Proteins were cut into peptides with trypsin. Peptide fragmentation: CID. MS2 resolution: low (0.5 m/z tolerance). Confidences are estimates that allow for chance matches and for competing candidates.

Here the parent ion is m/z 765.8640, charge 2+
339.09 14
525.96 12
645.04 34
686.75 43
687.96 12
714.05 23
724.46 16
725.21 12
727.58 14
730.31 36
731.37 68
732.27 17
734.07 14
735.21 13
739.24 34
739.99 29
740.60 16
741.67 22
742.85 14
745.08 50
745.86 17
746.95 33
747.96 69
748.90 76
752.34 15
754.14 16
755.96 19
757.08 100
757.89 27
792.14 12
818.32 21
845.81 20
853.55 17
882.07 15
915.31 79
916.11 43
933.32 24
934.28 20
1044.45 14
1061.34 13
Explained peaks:
y6 818.32
y7 +D 933.32
y8 +Q 1061.34
y10²⁺ +NL 645.04
b3-H2O 339.09
b9-H2O or y8-NH3 1044.45
precursor-H2O²⁺ 757.08
Leading candidate: EINLQDYEGH[Carbamidomethyl]QK
How sure: unlikely